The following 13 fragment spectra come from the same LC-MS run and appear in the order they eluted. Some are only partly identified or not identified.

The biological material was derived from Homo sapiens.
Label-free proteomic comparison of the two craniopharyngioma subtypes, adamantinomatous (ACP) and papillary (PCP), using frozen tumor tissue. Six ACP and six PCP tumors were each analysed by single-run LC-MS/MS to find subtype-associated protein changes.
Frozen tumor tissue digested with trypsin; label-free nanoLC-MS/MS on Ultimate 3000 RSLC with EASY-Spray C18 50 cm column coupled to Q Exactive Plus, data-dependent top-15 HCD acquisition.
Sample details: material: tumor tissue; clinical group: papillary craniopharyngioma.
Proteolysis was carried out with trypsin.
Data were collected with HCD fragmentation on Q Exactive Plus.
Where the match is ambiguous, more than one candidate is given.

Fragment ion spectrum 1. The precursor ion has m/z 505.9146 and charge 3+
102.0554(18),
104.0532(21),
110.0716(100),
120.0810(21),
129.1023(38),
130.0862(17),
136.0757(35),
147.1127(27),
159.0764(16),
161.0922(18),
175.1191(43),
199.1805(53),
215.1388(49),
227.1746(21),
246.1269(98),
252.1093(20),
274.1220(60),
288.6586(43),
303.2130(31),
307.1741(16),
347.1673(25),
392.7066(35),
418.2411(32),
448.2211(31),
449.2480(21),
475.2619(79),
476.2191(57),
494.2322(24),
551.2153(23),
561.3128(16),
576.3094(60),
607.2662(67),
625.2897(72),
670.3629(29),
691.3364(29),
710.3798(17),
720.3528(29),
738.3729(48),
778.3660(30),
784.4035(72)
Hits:
1. ELNHMLSDTGN[Deamidated]RK, 0.70
2. ELNHMLSDTGNR[Deamidated]K, 0.30
The fragments leave the site open.
Ion assignments, assuming the first: y1 147.1127, y2 303.2130, y3 418.2411, y4 475.2619, y5 576.3094, y5^2 288.6586, y6 691.3364, y7 778.3660, b4 494.2322, b11^2 607.2662, y1-18 129.1023, y1-17 130.0862, b6-18 720.3528, a1 102.0554, a2 215.1388, internal TG 159.0764, internal NH 252.1093, imm. M 104.0532, imm. H 110.0716

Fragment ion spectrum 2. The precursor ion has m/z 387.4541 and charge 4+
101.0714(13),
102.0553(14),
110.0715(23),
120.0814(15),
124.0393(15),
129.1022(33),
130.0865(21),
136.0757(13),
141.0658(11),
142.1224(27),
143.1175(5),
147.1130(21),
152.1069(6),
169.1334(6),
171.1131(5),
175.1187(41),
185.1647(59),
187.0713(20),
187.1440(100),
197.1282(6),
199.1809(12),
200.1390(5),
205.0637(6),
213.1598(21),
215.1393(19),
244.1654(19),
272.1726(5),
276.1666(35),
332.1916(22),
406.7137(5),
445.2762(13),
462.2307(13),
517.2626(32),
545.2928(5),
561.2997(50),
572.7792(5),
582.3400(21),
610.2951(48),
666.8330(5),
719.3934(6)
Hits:
1. LTIGEGQ[Deamidated]QHHLGGAK, 0.55
2. LTIGEGQQ[Deamidated]HHLGGAK, 0.45
The fragments leave the site open.
Ion assignments, assuming the first: y1 147.1130, y4 332.1916, y5 445.2762, y6 582.3400, y7 719.3934, y10^2 517.2626, y12^2 610.2951, y13^2 666.8330, b2 215.1393, y1-18 129.1022, y1-17 130.0865, y2-18 200.1390, y11-18^2 572.7792, b2-18 197.1282, a2 187.1440, internal IG-28 143.1175, internal IG 171.1131, internal GE 187.0713, imm. Q 101.0714, imm. E 102.0553, imm. H 110.0715

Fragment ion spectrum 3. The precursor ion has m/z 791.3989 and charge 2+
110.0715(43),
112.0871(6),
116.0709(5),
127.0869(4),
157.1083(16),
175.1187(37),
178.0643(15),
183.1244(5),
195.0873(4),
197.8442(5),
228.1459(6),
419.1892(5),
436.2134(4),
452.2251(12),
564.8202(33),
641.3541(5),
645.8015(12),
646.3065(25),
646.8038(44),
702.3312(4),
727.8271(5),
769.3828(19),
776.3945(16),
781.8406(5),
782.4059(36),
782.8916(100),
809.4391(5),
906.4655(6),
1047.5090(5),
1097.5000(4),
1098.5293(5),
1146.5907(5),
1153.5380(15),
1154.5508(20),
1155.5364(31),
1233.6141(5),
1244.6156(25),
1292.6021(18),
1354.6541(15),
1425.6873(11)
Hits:
1. RAPSTYGGGLSVSSSR, 0.90
Ion assignments: y1 175.1187, y4 436.2134, y10 906.4655, y14 1354.6541, y15 1425.6873, b2 228.1459, b11 1047.5090, b12 1146.5907, b13 1233.6141, y1-18 157.1083, y4-17 419.1892, y12-17 1153.5380, precursor-18^2 782.4059, precursor-17^2 782.8916, imm. R-17 112.0871, y12-17 M+1 1154.5508

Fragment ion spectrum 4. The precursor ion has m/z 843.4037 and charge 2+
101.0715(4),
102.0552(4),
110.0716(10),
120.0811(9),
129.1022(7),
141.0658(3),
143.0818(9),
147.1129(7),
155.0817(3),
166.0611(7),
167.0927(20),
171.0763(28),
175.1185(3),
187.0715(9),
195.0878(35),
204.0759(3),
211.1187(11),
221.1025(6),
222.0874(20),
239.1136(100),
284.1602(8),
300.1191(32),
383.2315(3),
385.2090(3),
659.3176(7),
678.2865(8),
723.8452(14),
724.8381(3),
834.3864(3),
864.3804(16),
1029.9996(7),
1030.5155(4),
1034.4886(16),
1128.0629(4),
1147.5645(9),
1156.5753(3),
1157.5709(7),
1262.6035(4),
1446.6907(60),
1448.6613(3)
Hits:
1. THPSDLGLSVNC[Carbamidomethyl]QEK picked at isotope +1, 0.99
Ion assignments: y1 147.1129, y5 678.2865, y7 864.3804, y9 1034.4886, y10 1147.5645, y11 1262.6035, y13 1446.6907, y13^2 723.8452, b2 239.1136, y1-18 129.1022, b2-18 221.1025, a2 211.1187, precursor-17^2 834.3864, internal PSD 300.1191, imm. Q 101.0715, imm. E 102.0552, imm. H 110.0716

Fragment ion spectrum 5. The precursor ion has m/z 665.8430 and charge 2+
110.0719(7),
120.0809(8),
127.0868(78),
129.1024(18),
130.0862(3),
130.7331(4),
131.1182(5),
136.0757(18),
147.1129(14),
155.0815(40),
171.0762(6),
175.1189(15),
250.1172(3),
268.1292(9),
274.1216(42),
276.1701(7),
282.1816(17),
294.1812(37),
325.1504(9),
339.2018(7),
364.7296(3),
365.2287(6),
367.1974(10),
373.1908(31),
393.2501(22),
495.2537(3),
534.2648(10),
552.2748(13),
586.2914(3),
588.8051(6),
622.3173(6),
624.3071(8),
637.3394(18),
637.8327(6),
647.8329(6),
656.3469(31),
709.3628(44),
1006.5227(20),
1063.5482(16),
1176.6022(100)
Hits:
1. GPP[Oxidation]GPSIP[Oxidation]GPP[Oxidation]GPR, 0.30
Ion assignments: y1 175.1189, y7 709.3628, y10 1006.5227, y11 1063.5482, y12 1176.6022, y12^2 588.8051, b2 155.0815, b3 268.1292, b4 325.1504, b7 622.3173, y10-17^2 495.2537, b3-18 250.1172, a2 127.0868, internal P[Oxidation]G 171.0762

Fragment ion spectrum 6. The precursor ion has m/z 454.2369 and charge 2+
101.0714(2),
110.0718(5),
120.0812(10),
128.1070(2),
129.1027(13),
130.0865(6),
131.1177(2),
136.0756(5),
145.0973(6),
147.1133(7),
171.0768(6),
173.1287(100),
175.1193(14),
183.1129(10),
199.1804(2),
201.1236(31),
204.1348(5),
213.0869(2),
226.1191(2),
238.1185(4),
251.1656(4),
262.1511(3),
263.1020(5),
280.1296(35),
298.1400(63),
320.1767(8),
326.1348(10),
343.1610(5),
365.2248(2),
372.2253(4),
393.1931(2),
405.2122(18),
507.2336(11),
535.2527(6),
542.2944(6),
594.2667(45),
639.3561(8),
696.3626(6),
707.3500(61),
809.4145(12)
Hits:
1. SLLSNMSR, 0.99
Ion assignments: y1 175.1193, y2 262.1511, y3 393.1931, y4 507.2336, y5 594.2667, y6 707.3500, b2 201.1236, b2-18 183.1129, a2 173.1287

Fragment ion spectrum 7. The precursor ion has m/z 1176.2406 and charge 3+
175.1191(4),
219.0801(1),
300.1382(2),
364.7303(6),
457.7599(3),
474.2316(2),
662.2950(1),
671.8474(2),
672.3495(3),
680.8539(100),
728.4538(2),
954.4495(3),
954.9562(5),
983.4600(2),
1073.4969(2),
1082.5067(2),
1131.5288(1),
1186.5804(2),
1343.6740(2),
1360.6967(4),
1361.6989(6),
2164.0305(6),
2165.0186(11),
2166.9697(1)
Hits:
1. QSMTLSSEVQIPDFDVDLGTILRVNDESTEGK picked at isotope +3, 0.35
2. QSMTLSSEVQIPDFDVDLGTILRVN[Deamidated]DESTEGK picked at isotope +2, 0.25
The extra dalton could be deamidation or an isotope peak.
Ion assignments, assuming the first: y12 1360.6967, y12^2 680.8539, b20 2164.0305, y12-17 1343.6740, y12-18^2 671.8474, y12-17^2 672.3495, b10-18 1073.4969, b11-18 1186.5804, internal SM 219.0801, y12 M+1 1361.6989, b20 M+1 2165.0186

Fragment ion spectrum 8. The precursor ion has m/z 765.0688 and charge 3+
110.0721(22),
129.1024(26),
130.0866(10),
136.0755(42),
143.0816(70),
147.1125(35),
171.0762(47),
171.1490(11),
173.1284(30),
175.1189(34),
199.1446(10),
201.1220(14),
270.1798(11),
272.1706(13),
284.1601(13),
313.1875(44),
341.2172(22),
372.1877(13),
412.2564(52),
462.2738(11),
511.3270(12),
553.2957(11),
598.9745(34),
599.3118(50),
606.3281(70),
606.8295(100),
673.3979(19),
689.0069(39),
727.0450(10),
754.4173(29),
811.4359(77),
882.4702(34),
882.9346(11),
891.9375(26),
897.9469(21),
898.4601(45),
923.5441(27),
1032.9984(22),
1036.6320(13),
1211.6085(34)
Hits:
1. VVAAAVPSSGSGVGGGGTAGPGTGGLPR, 0.90
Ion assignments: y1 175.1189, y2 272.1706, y8 754.4173, y9 811.4359, y10 882.4702, y15 1211.6085, y22^2 891.9375, b2 199.1446, b3 270.1798, b4 341.2172, b5 412.2564, b6 511.3270, y22-18^2 882.9346, a2 171.1490, internal VPS 284.1601, internal VAAA 313.1875

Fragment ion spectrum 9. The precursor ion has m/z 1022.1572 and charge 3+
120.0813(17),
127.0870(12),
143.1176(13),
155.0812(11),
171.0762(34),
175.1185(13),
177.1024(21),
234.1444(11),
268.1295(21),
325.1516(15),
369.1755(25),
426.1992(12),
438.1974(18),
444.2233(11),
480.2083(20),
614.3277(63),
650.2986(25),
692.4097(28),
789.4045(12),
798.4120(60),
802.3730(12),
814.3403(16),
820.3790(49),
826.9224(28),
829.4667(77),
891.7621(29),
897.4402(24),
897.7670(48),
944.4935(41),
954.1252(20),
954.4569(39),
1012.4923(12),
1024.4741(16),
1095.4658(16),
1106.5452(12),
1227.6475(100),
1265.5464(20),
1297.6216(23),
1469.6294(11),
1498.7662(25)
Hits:
1. GFP[Oxidation]GPP[Oxidation]GPDGLP[Oxidation]GSMGPP[Oxidation]GTPSVDHGFLVTR, 0.35
Ion assignments: y1 175.1185, y6 692.4097, y7 829.4667, y8 944.4935, y11 1227.6475, y11^2 614.3277, y14 1498.7662, y15^2 798.4120, y16^2 826.9224, y29^3 954.1252, b11 1024.4741, b16 1469.6294, y15-18^2 789.4045, a2 177.1024, internal GP-28 127.0870, internal GP 155.0812, internal P[Oxidation]G 171.0762, internal P[Oxidation]GP 268.1295, internal GPP[Oxidation]G 325.1516, internal PP[Oxidation]GT 369.1755, internal P[Oxidation]GPP[Oxidation]G 438.1974, internal PP[Oxidation]GPD 480.2083, imm. F 120.0813, y29^3 M+1 954.4569

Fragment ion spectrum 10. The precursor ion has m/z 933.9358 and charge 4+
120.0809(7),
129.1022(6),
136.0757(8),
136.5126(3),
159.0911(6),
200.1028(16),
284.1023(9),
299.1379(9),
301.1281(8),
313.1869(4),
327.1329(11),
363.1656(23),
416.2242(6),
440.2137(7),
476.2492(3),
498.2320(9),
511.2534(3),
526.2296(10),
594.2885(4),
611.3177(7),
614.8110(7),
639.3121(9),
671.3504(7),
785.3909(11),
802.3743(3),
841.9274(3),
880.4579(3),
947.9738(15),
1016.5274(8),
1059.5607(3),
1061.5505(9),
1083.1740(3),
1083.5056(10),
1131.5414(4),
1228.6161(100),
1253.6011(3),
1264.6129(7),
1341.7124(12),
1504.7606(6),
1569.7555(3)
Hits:
1. WNPSPPAC[Carbamidomethyl]EPN[Deamidated]SC[Carbamidomethyl]INLPDIPHASWETYPRPTK, 0.30
2. WNPSPPAC[Carbamidomethyl]EPNSC[Carbamidomethyl]INLPDIPHASWETYPRPTK picked at isotope +1, 0.10
3. WNPSPPAC[Carbamidomethyl]EPNSC[Carbamidomethyl]IN[Deamidated]LPDIPHASWETYPRPTK, 0.10
Ion assignments, assuming the first: y10 1264.6129, y13 1569.7555, y13^2 785.3909, y14^2 841.9274, y16^2 947.9738, y18^2 1061.5505, y28^3 1083.5056, b2 301.1281, y1-18 129.1022, b2-17 284.1023, internal NLPD 440.2137, imm. Y 136.0757, imm. W 159.0911

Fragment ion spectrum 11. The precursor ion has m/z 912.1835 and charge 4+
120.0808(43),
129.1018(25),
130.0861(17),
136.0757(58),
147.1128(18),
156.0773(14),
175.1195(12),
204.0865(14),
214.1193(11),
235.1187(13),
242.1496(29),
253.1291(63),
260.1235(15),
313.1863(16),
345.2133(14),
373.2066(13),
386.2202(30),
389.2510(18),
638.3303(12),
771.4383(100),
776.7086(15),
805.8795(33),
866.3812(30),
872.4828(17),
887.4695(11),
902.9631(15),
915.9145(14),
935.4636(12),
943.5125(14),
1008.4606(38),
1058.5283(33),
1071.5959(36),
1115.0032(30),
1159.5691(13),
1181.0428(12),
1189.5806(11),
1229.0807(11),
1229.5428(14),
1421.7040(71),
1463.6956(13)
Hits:
1. KNHEEEMKEFSN[Deamidated]QVVGQVNVEMDATPGIDLTR, 0.40
2. KN[Deamidated]HEEEMKEFSNQVVGQVNVEMDATPGIDLTR, 0.35
3. KNHEEEMKEFSNQ[Deamidated]VVGQVNVEMDATPGIDLTR, 0.05
The fragments leave the site open.
Ion assignments, assuming the first: y1 175.1195, y3 389.2510, y7 771.4383, y7^2 386.2202, y8 872.4828, y9 943.5125, y10 1058.5283, y11 1189.5806, b14^2 866.3812, b15^2 915.9145, b17^2 1008.4606, b19^2 1115.0032, b20^3 776.7086, b21^2 1229.0807, internal VN 214.1193, internal VNV 313.1863, imm. F 120.0808

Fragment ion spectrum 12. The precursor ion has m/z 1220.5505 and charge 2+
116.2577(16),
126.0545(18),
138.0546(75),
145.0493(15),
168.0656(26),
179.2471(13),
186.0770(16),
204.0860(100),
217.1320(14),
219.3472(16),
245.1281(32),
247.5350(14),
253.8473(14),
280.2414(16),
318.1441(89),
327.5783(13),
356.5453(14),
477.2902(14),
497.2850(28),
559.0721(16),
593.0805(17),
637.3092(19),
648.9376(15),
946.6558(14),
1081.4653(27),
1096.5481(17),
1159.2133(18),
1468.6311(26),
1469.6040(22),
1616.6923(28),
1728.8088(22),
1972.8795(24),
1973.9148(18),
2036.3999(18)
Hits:
1. FSTMPFLFC[Carbamidomethyl]NINN[Deamidated]VC[Carbamidomethyl]NFASR, 0.15
2. FSTMPFLFC[Carbamidomethyl]N[Deamidated]INNVC[Carbamidomethyl]NFASR, 0.15
3. FSTMPFLFC[Carbamidomethyl]NINNVC[Carbamidomethyl]N[Deamidated]FASR, 0.15
4. FSTMPFLFC[Carbamidomethyl]NIN[Deamidated]NVC[Carbamidomethyl]NFASR, 0.10
The fragments leave the site open.
Ion assignments, assuming the first: y12 1469.6040, y13 1616.6923, y16 1973.9148, y2-17 245.1281, b3-18 318.1441

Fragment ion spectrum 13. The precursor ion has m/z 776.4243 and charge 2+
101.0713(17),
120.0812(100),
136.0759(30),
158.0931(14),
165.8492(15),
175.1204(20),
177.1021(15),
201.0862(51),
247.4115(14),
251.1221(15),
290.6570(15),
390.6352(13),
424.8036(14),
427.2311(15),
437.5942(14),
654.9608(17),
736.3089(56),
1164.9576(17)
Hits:
1. EAYGDISERKLLR picked at isotope +2, 0.55
Ion assignments: y1 175.1204, b2 201.0862, b7 736.3089, y1-17 158.0931, imm. Y 136.0759